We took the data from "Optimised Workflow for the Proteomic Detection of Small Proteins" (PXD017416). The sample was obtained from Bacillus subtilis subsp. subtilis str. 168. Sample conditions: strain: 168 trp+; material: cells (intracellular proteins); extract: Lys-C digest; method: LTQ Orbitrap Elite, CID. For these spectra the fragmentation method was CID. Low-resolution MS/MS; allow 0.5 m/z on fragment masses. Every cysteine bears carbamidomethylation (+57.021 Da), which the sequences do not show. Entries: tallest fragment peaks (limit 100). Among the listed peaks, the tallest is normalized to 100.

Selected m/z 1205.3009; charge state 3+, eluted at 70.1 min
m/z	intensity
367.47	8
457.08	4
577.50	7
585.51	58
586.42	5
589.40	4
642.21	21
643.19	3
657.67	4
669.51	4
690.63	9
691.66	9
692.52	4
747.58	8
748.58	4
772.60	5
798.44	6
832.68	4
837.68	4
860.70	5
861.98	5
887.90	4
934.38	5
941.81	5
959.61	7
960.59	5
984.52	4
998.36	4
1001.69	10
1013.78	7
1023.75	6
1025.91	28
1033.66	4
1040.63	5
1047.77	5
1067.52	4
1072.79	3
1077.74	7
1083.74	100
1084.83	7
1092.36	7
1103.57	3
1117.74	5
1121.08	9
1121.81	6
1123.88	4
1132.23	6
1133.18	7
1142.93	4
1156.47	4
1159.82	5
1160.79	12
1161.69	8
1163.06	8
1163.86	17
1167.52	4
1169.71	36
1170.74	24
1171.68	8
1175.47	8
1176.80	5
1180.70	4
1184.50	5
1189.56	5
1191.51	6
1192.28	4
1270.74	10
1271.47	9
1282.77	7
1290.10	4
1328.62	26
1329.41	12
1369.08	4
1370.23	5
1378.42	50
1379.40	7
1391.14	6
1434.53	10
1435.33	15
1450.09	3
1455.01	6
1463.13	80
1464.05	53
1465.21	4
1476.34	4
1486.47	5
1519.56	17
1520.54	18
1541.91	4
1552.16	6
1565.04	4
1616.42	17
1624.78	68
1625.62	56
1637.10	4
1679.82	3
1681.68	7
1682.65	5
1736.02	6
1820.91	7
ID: [Delta:H(2)C(2)]-LNIPIIGIVDTNCDPDEIDVVIPANDDAIRAVK
Confidence: leaning
Not ruled out: none found
Precursor neutral mass: 3612.881 Da
Interpreted peaks:
* 1463.13 = y27++
* 1624.78 = y30++
* 585.51 = y11++
* 1169.71 = y11
* 1025.91 = y19++
* 1328.62 = y24++
* 1170.74 = y11 isotope
* 642.21 = y12++
* 1519.56 = y28++
* 1270.74 = y23++
* 1001.69 = y9
* 1434.53 = y26++
* 690.63 = b6
* 1121.08 = y31+++
* 367.47 = b3
* 747.58 = b7
* 577.50 = b5
* 1282.77 = y12
* 959.61 = b9
* 772.60 = y7
* 860.70 = b8
* 960.59 = b9 isotope
* 941.81 = b9-H2O
* 1565.04 = b14
* 748.58 = b7 isotope
* 657.67 = y6
* 1450.09 = b13
* 1072.79 = y10